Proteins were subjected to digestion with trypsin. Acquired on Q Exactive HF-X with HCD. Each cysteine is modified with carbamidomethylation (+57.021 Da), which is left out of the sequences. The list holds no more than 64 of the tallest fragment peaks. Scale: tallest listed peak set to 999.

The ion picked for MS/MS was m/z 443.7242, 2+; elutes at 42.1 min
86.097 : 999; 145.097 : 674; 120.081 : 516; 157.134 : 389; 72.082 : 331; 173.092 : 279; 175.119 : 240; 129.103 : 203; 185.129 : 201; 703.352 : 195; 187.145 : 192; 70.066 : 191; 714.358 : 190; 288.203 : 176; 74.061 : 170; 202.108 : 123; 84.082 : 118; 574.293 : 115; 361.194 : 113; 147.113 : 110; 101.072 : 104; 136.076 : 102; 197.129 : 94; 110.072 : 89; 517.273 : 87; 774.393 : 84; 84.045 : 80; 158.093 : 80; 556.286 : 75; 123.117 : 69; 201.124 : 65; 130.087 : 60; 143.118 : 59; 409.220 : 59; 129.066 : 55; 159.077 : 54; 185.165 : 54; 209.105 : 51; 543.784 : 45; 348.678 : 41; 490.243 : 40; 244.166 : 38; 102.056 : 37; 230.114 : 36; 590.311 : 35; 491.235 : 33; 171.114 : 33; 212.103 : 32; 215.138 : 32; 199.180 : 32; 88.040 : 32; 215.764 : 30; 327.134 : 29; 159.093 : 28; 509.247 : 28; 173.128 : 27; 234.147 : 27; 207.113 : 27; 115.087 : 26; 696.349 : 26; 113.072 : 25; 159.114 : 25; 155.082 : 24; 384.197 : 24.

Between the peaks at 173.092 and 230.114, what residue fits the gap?
Difference 57.022, in line with glycine (G) (residue mass 57.021).

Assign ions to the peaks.
175.119 is y1, 409.220 is y3, 556.286 is y4, 714.358 is y6, 173.092 is b2, 230.114 is b3, 158.093 is y1-NH3, 696.349 is y6-H2O, 348.678 is y6-H2O^2, 384.197 is y7-H2O^2, 155.082 is b2-H2O, 212.103 is b3-H2O, 74.061 is a1, 145.097 is a2, 120.081 is immonium F

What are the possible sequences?
TAGTFSFR 99%

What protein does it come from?
Endo-1,3-beta-glucanase N-terminal, family GH16 (Esi_0263_0033, D7FU25), residues 38 to 45.

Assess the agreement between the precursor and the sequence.
The calculated m/z equals 443.7245; accordingly, the error equals -0.7 ppm.

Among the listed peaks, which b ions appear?
b2 and b3.

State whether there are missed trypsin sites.
No missed sites.